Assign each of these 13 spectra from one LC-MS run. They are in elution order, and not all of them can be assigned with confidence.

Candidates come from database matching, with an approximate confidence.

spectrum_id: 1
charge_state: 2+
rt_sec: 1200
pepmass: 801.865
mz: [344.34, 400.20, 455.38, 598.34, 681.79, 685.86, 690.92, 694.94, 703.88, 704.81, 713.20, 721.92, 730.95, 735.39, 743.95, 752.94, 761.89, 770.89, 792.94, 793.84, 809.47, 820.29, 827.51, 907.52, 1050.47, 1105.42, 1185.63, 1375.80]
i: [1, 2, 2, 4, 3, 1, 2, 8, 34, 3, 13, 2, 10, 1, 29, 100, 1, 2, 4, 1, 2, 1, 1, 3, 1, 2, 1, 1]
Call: (tmt)-RS(ph)PTS(ph)SPTPQR
Estimated probability: 35%
Competing matches: (tmt)-RS(ph)PTSS(ph)PTPQR - 35%; (tmt)-RS(ph)PT(ph)SSPTPQR - 15%; (tmt)-RS(ph)PTSSPT(ph)PQR - 5%
Too few site-determining ions to place the modification firmly.
Protein: Dynamin-1 (Dnm1, P39053)
Protein's organism: Mus musculus
Fragment assignments for the leading candidate:
- precursor-H3PO4++, 752.94
- precursor-H2O++, 792.94
- y5+, 598.34
- b6-H3PO4+, 907.52
- y3+, 400.20
- b2-H3PO4+, 455.38
- b8-H3PO4+, 1105.42
- b5-H3PO4+, 820.29

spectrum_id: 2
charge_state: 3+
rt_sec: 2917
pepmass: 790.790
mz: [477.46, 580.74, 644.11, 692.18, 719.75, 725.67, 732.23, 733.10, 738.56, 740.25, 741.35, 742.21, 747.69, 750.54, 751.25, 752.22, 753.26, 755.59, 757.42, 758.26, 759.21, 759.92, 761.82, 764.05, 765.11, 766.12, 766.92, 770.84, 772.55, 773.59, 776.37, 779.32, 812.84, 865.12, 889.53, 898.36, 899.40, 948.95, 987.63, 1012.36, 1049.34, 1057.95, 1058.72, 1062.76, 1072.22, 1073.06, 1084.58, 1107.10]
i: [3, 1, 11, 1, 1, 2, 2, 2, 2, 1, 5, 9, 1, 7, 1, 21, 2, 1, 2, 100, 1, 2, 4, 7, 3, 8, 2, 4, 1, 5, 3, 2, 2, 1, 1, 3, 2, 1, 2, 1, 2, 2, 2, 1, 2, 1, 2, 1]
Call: (tmt)-K(tmt)ADGVK(tmt)PQTNS(ph)TK(tmt)
Estimated probability: 75%
Competing matches: (tmt)-K(tmt)ADGVK(tmt)PQT(ph)NSTK(tmt) - 20%
Too few site-determining ions to place the modification firmly.
Protein: Calcium/calmodulin-dependent protein kinase type II subunit beta (Camk2b, P28652)
Protein's organism: Mus musculus
Fragment assignments for the leading candidate:
- precursor-H3PO4+++, 758.26
- b6++, 644.11
- y10-H3PO4++, 750.54
- y4-NH3+, 741.35
- b3+, 773.59
- y2+, 477.46
- y7+, 1084.58
- y6+, 987.63

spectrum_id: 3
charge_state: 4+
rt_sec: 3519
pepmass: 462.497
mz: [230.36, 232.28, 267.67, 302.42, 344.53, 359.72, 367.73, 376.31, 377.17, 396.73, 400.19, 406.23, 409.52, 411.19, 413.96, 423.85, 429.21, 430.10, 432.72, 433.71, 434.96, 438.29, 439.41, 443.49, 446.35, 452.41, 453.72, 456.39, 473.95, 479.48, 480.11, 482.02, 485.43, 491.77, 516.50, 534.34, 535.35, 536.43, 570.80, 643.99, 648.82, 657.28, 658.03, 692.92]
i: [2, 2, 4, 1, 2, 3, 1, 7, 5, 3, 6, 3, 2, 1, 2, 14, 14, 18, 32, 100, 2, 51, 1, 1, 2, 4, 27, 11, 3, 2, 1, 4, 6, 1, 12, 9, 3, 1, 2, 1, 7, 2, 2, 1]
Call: (tmt)-T(ph)PPK(tmt)S(ph)PSASK(tmt)
Estimated probability: 90%
Competing matches: (tmt)-T(ph)PPK(tmt)SPS(ph)ASK(tmt) - 5%
Too few site-determining ions to place the modification firmly.
Calculated mass: 1845.9611 Da
Explained intensity: 34%
Cleavages seen: 5 of 9
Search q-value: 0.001
Protein: Microtubule-associated protein tau (Mapt, P10637)
Protein's organism: Mus musculus
Fragment assignments for the leading candidate:
- precursor-H3PO4++++, 438.29
- b4-H3PO4++, 432.72
- b5-H3PO4++, 516.50
- y3+, 534.34
- y1+, 376.31
- b4++, 482.02
- y3++, 267.67
- y5++, 359.72
- y3+ 13C, 535.35
- y2-NH3+, 446.35
- y2++, 232.28

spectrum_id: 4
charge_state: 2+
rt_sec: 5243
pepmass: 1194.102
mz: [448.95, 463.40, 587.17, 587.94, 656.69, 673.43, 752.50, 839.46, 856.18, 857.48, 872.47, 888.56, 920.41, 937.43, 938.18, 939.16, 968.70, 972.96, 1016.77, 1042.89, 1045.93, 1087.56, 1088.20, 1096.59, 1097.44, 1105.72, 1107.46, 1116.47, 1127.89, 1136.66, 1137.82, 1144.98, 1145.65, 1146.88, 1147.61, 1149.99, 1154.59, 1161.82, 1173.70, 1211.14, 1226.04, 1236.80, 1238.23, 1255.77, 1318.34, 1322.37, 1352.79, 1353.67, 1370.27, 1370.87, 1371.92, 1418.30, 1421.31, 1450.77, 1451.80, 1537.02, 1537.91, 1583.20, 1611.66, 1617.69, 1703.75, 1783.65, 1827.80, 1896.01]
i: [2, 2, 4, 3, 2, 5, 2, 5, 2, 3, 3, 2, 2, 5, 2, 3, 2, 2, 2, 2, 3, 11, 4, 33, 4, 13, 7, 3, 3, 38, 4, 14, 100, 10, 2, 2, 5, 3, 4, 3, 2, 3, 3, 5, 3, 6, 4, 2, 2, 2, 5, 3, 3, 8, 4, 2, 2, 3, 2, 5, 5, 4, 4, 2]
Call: (tmt)-K(tmt)PGNNEGS(ph)GAPS(ph)PLSK(tmt)
Estimated probability: 90%
Competing matches: none
Calculated mass: 2386.1903 Da
Explained intensity: 15%
Cleavages seen: 4 of 15
Protein: Clathrin coat assembly protein AP180 (Snap91, Q61548)
Protein's organism: Mus musculus
Fragment assignments:
- precursor-H3PO4++, 1144.98
- b10+, 1450.77
- y14+, 1703.75
- y4+, 673.43
- y6-H3PO4+, 839.46
- y6+, 937.43
- b10+ 13C, 1451.80
- b10-H3PO4+, 1352.79
- b13-H3PO4++, 857.48
- b10-H3PO4+ 13C, 1353.67
- y2+, 463.40
- y6-NH3+, 920.41

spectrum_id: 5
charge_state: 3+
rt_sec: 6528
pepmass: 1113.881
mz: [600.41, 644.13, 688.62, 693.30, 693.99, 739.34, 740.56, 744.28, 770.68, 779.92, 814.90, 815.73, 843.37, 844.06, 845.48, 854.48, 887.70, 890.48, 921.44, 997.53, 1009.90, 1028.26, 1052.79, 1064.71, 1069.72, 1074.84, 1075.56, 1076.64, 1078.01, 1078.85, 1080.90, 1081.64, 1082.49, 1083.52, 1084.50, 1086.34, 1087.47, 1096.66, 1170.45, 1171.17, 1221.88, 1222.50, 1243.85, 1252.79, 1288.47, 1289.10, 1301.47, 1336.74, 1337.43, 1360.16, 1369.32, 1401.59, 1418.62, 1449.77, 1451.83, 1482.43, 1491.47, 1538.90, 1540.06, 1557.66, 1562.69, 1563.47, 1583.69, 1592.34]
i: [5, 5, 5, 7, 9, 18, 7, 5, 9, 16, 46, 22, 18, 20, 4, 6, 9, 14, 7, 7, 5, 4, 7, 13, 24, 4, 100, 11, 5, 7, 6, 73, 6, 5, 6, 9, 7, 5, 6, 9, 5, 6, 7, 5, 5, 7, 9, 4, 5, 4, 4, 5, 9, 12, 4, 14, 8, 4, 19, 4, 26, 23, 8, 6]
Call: (tmt)-TTSK(tmt)PLISVTAQSS(ph)TESTQDAYQDSR
Estimated probability: 55%
Competing matches: (tmt)-TTSK(tmt)PLISVTAQS(ph)STESTQDAYQDSR - 15%; (tmt)-TTSK(tmt)PLISVTAQSST(ph)ESTQDAYQDSR - 15%; (tmt)-TTSK(tmt)PLISVTAQSSTES(ph)TQDAYQDSR - 10%
Too few site-determining ions to place the modification firmly.
Protein: Disks large-associated protein 2 (Dlgap2, Q8BJ42)
Protein's organism: Mus musculus
Fragment assignments for the leading candidate:
- precursor-H3PO4+++, 1081.64
- b6-NH3+, 1069.72
- b24++ or b11-H2O+, 1540.06
- y6+, 739.34
- b11++, 779.92
- b23++, 1482.43
- b20++, 1301.47
- b22++, 1418.62
- b14-H3PO4++, 921.44
- b19++, 1243.85
- y7+, 854.48
- y10+, 1170.45
- b7++, 600.41
- b22-H3PO4++, 1369.32
- b21++, 1336.74

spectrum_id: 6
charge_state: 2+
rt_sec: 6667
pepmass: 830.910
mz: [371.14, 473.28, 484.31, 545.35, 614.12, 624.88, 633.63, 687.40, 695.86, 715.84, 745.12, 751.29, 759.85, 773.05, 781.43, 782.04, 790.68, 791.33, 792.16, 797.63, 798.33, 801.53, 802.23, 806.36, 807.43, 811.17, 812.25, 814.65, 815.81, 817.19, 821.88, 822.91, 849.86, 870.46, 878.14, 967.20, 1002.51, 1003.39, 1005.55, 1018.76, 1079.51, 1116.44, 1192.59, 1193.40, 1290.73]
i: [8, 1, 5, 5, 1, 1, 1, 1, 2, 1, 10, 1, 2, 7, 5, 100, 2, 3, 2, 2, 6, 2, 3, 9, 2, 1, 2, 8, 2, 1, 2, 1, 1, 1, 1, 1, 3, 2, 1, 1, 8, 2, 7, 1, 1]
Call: (tmt)-LSDSYS(ph)NTLPVR
Estimated probability: 35%
Competing matches: (tmt)-LSDS(ph)YSNTLPVR - 35%; (tmt)-LSDSYSNT(ph)LPVR - 20%
Too few site-determining ions to place the modification firmly.
Protein: BAR/IMD domain-containing adapter protein 2 (Baiap2, Q8BKX1)
Protein's organism: Mus musculus
Fragment assignments for the leading candidate:
- precursor-H3PO4++, 782.04
- b8-H3PO4+, 1079.51
- y3+, 371.14
- b9-H3PO4+, 1192.59
- y4+, 484.31
- b3+, 545.35
- precursor-H2O++, 821.88
- b9-H3PO4+ 13C, 1193.40

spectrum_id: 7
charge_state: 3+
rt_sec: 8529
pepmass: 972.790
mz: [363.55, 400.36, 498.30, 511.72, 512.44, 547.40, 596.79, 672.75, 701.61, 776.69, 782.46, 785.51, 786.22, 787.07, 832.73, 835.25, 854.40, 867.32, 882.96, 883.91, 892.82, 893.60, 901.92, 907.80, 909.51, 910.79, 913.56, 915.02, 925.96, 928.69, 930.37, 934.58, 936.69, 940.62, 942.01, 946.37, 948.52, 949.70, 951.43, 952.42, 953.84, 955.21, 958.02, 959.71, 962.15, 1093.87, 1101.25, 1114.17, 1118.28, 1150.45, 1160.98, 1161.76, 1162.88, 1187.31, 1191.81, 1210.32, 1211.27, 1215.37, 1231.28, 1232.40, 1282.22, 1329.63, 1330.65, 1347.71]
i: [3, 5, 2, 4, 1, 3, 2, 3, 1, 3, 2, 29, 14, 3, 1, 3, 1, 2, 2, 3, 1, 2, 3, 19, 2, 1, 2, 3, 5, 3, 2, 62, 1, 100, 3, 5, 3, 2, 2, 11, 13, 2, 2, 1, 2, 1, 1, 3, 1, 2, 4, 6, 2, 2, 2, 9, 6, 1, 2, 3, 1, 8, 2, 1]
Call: (tmt)-TS(ph)PC(cam)QS(ph)PTVPEYSAPSLPIRPSR
Estimated probability: 85%
Competing matches: (tmt)-T(ph)SPC(cam)QS(ph)PTVPEYSAPSLPIRPSR - 5%
Too few site-determining ions to place the modification firmly.
Calculated mass: 2915.3493 Da
Explained intensity: 43%
Cleavages seen: 3 of 22
Protein: Synaptojanin-1 (Synj1, Q8CHC4)
Protein's organism: Mus musculus
Fragment assignments for the leading candidate:
- precursor-H3PO4+++, 940.62
- y14++ or b5-H3PO4+, 785.51
- b6-H3PO4+, 952.42
- y21++, 1210.32
- b9-H2O+, 1329.63
- b2-H3PO4+, 400.36
- y15++, 835.25
- y10++, 547.40
- b9-H2O+ 13C, 1330.65

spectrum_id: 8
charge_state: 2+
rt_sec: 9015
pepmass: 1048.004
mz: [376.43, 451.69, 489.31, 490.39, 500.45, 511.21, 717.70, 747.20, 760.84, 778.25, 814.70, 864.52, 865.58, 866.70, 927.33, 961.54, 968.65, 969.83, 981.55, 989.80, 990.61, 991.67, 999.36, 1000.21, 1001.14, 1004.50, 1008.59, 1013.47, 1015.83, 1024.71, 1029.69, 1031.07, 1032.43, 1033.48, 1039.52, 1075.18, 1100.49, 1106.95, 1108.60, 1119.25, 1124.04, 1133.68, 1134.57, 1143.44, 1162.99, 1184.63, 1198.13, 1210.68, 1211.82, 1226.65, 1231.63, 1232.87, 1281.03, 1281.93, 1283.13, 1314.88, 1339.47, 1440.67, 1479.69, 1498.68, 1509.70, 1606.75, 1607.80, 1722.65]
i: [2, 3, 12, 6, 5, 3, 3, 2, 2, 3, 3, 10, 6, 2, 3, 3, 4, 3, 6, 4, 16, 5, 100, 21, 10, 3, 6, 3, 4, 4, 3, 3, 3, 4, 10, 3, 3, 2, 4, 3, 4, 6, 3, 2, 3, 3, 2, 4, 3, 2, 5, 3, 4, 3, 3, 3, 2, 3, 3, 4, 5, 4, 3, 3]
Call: (tmt)-S(ph)NSSEASSGDFLDLK(tmt)
Estimated probability: 60%
Competing matches: (tmt)-SNS(ph)SEASSGDFLDLK(tmt) - 25%; (tmt)-SNSS(ph)EASSGDFLDLK(tmt) - 15%
Too few site-determining ions to place the modification firmly.
Protein: Jupiter microtubule associated homolog 1 (Jpt1, P97825)
Protein's organism: Mus musculus
Fragment assignments for the leading candidate:
- precursor-H3PO4++, 999.36
- y2+, 489.31
- y5+, 864.52
- y5+ 13C, 865.58
- b10-H3PO4+, 1133.68
- b3-H3PO4+, 500.45
- b10+, 1231.63
- b13+, 1606.75
- y9+, 1210.68
- b2+, 511.21
- b13+ 13C, 1607.80
- y4+, 717.70
- b8-H3PO4+, 961.54
- y9+ 13C, 1211.82
- b10-H3PO4+ 13C, 1134.57
- y1+, 376.43

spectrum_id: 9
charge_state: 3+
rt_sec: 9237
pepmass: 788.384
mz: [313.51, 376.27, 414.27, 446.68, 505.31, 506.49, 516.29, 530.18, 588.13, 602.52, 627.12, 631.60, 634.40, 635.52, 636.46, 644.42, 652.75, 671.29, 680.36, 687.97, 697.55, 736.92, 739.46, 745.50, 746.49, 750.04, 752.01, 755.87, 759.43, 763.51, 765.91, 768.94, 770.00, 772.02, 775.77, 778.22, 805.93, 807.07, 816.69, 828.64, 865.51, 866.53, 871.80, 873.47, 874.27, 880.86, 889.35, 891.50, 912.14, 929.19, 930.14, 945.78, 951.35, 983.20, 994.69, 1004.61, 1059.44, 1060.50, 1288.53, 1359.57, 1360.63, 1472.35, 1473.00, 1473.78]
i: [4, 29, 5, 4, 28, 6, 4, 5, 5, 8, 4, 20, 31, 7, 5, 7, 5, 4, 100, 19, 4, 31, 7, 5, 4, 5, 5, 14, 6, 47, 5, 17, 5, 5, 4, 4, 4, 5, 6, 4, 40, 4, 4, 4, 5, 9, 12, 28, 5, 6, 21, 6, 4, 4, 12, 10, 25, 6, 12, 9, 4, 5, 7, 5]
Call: (tmt)-SYSS(ph)PDITQALQEEEK(tmt)
Estimated probability: 70%
Competing matches: (tmt)-SYS(ph)SPDITQALQEEEK(tmt) - 20%; (tmt)-S(ph)YSSPDITQALQEEEK(tmt) - 10%
Too few site-determining ions to place the modification firmly.
Protein: Ubiquitin carboxyl-terminal hydrolase 8 (Usp8, Q80U87)
Protein's organism: Mus musculus
Fragment assignments for the leading candidate:
- b10++, 680.36
- y4+, 763.51
- b13++, 865.51
- y3+, 634.40
- b11++, 736.92
- y1+, 376.27
- y2+, 505.31
- y5+, 891.50
- b7+, 1059.44
- b14++, 930.14
- b10-H3PO4++, 631.60
- b11-H3PO4++, 687.97
- precursor-H3PO4+++, 755.87
- b15++, 994.69
- b9+, 1288.53
- y6+, 1004.61
- b14-H3PO4++, 880.86
- b10+, 1359.57
- y8++, 602.52
- y3+ 13C, 635.52
- b7+ 13C, 1060.50
- y2+ 13C, 506.49
- y4-H2O+, 745.50
- b12-H3PO4++, 752.01
- b10+ 13C, 1360.63
- b10-H2O++, 671.29
- y5-H2O+, 873.47

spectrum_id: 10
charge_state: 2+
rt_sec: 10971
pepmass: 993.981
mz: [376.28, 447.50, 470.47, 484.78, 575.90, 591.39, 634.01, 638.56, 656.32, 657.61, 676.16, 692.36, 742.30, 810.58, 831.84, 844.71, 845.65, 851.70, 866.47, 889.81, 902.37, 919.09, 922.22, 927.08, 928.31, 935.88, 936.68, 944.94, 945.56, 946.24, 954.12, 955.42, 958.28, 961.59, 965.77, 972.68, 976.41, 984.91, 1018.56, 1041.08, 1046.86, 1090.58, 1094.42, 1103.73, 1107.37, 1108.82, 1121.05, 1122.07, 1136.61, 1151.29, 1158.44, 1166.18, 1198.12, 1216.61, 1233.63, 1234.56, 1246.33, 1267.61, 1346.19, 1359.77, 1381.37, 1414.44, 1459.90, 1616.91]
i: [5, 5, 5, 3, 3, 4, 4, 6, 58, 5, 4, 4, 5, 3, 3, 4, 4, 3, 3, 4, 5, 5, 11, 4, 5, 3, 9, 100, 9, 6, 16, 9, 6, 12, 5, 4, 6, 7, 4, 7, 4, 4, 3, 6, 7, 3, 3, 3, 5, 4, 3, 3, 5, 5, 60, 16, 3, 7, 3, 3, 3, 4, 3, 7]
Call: (tmt)-TLET(ph)PAAQMEGFLNR
Estimated probability: 85%
Competing matches: none
Calculated mass: 1985.9485 Da
Explained intensity: 45%
Cleavages seen: 4 of 14
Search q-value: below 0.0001
Protein: Spectrin beta chain, non-erythrocytic 1 (Sptbn1, Q62261)
Protein's organism: Mus musculus
Fragment assignments:
- precursor-H3PO4++, 944.94
- y11+, 1233.63
- b4-H3PO4+, 656.32
- b6+, 922.22
- y11-NH3+, 1216.61
- y10+, 1136.61
- y7+, 866.47

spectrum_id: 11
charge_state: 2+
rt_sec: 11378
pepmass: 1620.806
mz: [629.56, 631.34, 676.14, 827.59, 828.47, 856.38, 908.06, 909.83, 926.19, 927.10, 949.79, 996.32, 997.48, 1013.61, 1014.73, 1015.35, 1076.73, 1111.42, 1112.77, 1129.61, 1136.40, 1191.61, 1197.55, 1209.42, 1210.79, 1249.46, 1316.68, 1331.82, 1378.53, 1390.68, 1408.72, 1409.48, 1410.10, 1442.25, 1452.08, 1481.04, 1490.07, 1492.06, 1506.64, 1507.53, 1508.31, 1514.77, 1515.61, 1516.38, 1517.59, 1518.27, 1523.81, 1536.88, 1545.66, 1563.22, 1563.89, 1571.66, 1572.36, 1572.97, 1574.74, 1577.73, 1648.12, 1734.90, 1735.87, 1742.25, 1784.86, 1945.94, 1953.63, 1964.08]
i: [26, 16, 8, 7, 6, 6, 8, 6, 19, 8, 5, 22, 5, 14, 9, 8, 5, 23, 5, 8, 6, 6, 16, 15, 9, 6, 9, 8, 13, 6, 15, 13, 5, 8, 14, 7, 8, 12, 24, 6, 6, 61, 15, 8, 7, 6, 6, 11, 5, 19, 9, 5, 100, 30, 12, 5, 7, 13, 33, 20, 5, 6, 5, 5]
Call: (tmt)-GTQLPTVSPSPPVMIPTVPHTEYIEGS(ph)P
Estimated probability: 55%
Competing matches: (tmt)-GTQLPTVSPSPPVMIPTVPHT(ph)EYIEGSP - 30%
Too few site-determining ions to place the modification firmly.
Protein: Microtubule-associated protein 6 (Map6, Q7TSJ2)
Protein's organism: Mus musculus
Fragment assignments for the leading candidate:
- b27-H3PO4++, 1514.77
- b4+, 629.56
- y13+, 1506.64
- y10-H3PO4+, 1111.42
- b8-NH3+, 996.32
- b27++, 1563.22
- b10+, 1197.55
- y10+, 1209.42
- y13-H3PO4+, 1408.72
- b8+, 1013.61
- b15+, 1734.90
- b8+ 13C, 1014.73
- b6+, 827.59
- y13+ 13C, 1507.53
- y18-H3PO4+, 1945.94
- y7-H2O+, 856.38
- b8-NH3+ 13C, 997.48

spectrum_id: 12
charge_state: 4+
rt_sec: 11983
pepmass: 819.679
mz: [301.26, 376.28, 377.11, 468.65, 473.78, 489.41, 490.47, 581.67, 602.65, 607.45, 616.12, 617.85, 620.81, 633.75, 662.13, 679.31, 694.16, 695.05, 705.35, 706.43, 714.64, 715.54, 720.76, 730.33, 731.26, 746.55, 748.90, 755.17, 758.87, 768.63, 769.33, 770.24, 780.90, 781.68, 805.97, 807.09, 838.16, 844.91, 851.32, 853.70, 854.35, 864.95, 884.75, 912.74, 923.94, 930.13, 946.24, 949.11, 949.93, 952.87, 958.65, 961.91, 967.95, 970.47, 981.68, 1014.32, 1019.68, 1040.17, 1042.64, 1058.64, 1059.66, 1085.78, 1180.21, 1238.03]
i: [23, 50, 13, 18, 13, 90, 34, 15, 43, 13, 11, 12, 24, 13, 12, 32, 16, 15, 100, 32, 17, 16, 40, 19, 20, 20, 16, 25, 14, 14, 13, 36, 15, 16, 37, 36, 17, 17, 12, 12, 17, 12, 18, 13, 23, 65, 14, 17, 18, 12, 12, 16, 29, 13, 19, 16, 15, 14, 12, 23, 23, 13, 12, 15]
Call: (tmt)-APPPLPPVYSMETET(ph)PTAEDIQLLK(tmt)
Estimated probability: 60%
Competing matches: (tmt)-APPPLPPVYS(ph)METETPTAEDIQLLK(tmt) - 15%; (tmt)-APPPLPPVYSMETETPT(ph)AEDIQLLK(tmt) - 10%; (tmt)-APPPLPPVYSMET(ph)ETPTAEDIQLLK(tmt) - 5%
Too few site-determining ions to place the modification firmly.
Protein: Serine/threonine-protein phosphatase 2A 56 kDa regulatory subunit (Ppp2r5d, Q7TNL5)
Protein's organism: Mus musculus
Fragment assignments for the leading candidate:
- b5+, 705.35
- y2+, 489.41
- y1+, 376.28
- y3+, 602.65
- y11-H3PO4++, 720.76
- y2+ 13C, 490.47
- b5+ 13C, 706.43
- y10++, 679.31
- b12++, 755.17
- b1+, 301.26
- y4+, 730.33
- y13++, 884.75
- y14++, 949.11
- y19++, 1238.03
- y1+ 13C, 377.11
- y6+, 958.65

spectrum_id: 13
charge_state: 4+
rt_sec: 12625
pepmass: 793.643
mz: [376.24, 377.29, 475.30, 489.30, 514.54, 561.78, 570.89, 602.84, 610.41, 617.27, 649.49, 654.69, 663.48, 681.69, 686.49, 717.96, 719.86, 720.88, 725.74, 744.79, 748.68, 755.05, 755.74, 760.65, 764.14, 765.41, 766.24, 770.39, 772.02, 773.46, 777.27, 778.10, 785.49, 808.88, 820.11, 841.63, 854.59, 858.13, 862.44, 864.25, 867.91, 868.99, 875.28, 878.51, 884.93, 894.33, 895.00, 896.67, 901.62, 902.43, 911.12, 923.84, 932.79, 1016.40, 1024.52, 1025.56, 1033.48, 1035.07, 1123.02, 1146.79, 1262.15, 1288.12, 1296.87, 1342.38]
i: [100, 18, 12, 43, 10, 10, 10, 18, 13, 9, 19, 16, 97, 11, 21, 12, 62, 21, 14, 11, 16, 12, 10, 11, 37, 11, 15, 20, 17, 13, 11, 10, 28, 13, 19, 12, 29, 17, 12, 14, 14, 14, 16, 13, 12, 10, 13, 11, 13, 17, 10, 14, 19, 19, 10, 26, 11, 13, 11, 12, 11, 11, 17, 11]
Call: (tmt)-ITEIVNQLNALSS(ph)LDEDQDDC(cam)IK(tmt)
Estimated probability: 60%
Competing matches: (tmt)-ITEIVNQLNALS(ph)SLDEDQDDC(cam)IK(tmt) - 30%
Too few site-determining ions to place the modification firmly.
Protein: EH domain-binding protein 1 (Ehbp1, Q69ZW3)
Protein's organism: Mus musculus
Fragment assignments for the leading candidate:
- y1+, 376.24
- b10++, 663.48
- b11++, 719.86
- y2+, 489.30
- b14-H3PO4++, 854.59
- b5+, 785.49
- b16++, 1025.56
- b4+, 686.49
- y3+, 649.49
- y15++ or b16-H2O++, 1016.40
- y1+ 13C, 377.29
- y13++, 923.84
- y5-NH3+, 862.44
- b20++, 1262.15
- b21++, 1342.38

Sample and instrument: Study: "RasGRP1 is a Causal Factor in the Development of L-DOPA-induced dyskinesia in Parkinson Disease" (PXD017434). The sample analysed here came from Mus musculus. The protease used was trypsin. The spectra come from Orbitrap Fusion, and fragmentation was by CID. MS2 resolution: low (0.5 m/z tolerance).